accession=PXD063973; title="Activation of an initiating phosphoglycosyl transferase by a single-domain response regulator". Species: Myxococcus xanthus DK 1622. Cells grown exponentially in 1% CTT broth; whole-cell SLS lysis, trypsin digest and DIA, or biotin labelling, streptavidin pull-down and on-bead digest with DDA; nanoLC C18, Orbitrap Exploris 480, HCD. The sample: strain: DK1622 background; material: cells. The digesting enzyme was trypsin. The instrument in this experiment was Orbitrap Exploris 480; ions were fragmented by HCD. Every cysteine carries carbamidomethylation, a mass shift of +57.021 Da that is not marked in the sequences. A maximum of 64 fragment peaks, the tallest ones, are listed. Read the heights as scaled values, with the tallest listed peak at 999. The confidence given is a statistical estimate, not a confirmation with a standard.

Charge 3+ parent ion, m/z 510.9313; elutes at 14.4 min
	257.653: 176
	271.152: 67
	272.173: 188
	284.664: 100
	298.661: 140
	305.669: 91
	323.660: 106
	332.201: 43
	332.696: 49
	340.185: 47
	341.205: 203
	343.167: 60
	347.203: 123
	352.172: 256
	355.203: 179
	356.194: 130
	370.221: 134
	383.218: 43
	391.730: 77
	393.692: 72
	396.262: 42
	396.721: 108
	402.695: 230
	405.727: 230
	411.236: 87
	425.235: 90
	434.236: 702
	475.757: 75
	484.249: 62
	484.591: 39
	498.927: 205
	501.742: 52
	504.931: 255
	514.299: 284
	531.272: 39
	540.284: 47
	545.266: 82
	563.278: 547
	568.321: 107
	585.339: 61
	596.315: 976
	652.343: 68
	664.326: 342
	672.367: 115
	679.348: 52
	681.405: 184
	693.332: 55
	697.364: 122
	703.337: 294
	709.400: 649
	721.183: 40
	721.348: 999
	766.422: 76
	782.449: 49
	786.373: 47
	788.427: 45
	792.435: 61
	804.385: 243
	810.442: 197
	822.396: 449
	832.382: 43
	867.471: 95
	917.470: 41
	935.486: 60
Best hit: GGRVPELTGTESTAR - high, 99%
Chemical formula: C62H107N21O24 | Calculated monoisotopic mass: 1529.7798 Da | Mass error: -5.0 ppm | Matched intensity: 75% | Bonds covered: 9 of 14 | From protein: GYF domain-containing protein (MXAN_2752, Q1D8Q4) | Taxon: Myxococcus xanthus
Fragment annotation:
	257.653: 176 (?)
	271.152: 67 (b3)
	272.173: 188 (?)
	284.664: 100 (?)
	298.661: 140 (b6++)
	305.669: 91 (?)
	323.660: 106 (y6-H2O++)
	332.201: 43 (?)
	332.696: 49 (?)
	340.185: 47 (int(PEL))
	341.205: 203 (?)
	343.167: 60 (?)
	347.203: 123 (y3)
	352.172: 256 (y7-H2O++)
	355.203: 179 (b7++)
	356.194: 130 (?)
	370.221: 134 (b4)
	383.218: 43 (?)
	391.730: 77 (?)
	393.692: 72 (?)
	396.262: 42 (?)
	396.721: 108 (b8-H2O++)
	402.695: 230 (y8-H2O++)
	405.727: 230 (b8++)
	411.236: 87 (?)
	425.235: 90 (b9-H2O++)
	434.236: 702 (y4)
	475.757: 75 (b10-H2O++)
	484.249: 62 (?)
	484.591: 39 (?)
	498.927: 205 (?)
	501.742: 52 (?)
	504.931: 255 (precursor-H2O+++)
	514.299: 284 (?)
	531.272: 39 (?)
	540.284: 47 (b11-H2O++)
	545.266: 82 (y5-H2O)
	563.278: 547 (y5)
	568.321: 107 (a6)
	585.339: 61 (?)
	596.315: 976 (b6)
	652.343: 68 (?)
	664.326: 342 (y6)
	672.367: 115 (?)
	679.348: 52 (?)
	681.405: 184 (a7)
	693.332: 55 (?)
	697.364: 122 (?)
	703.337: 294 (y7-H2O)
	709.400: 649 (b7)
	721.183: 40 (?)
	721.348: 999 (y7)
	766.422: 76 (?)
	782.449: 49 (a8)
	786.373: 47 (?)
	788.427: 45 (?)
	792.435: 61 (b8-H2O)
	804.385: 243 (y8-H2O)
	810.442: 197 (b8)
	822.396: 449 (y8)
	832.382: 43 (?)
	867.471: 95 (b9)
	917.470: 41 (y9-H2O)
	935.486: 60 (y9)